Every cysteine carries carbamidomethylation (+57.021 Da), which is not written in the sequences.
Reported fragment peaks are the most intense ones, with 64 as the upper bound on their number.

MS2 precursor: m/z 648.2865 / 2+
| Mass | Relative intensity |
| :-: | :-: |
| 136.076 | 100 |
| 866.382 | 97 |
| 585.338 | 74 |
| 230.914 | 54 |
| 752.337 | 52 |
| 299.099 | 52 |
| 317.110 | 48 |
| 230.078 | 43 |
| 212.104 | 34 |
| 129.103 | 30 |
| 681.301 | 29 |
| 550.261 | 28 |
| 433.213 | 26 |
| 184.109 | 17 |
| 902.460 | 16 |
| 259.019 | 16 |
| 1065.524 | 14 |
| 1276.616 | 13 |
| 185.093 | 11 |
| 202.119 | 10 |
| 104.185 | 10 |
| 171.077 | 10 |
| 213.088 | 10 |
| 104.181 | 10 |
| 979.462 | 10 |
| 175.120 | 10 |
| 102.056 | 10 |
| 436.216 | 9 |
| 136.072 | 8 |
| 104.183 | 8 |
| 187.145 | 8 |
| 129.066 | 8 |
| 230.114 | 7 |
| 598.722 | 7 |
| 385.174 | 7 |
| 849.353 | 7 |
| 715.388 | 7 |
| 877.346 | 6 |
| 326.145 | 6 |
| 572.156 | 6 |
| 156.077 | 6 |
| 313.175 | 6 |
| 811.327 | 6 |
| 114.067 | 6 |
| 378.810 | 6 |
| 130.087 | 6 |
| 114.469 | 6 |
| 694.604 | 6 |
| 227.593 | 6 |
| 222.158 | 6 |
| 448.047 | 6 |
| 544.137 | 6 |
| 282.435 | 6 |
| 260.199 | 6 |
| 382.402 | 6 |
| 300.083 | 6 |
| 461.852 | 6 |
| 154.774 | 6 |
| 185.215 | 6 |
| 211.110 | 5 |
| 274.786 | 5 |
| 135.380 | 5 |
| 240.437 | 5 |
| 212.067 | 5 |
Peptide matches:
* DNSLNAMNSSSR [very high, 99%]
Mods: none | Elemental formula: C48H82N18O22S | Intensity explained: 37% | Protein: ATPase family AAA domain-containing protein 2 (Atad2, Q8CDM1) | Observed mass: 1294.558 Da
Peak annotations:
y1: 175.120
b2-H2O: 212.067
b2: 230.078
b3-H2O: 299.099
b3-NH3: 300.083
b3: 317.110
y4: 436.216
y5: 550.261
y6: 681.301
y7: 752.337
y8-NH3: 849.353
y8: 866.382
y9: 979.462

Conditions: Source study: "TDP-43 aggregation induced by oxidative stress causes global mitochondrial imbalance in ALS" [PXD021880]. Derived from Mus musculus. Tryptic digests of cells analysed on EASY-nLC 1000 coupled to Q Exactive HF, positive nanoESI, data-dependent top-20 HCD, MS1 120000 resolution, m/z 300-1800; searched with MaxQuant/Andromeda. Proteins were proteolysed with trypsin. These spectra were measured on Q Exactive HF. Peaks come from MaxQuant's processed lists, in which most multiply charged fragments are given as 1+.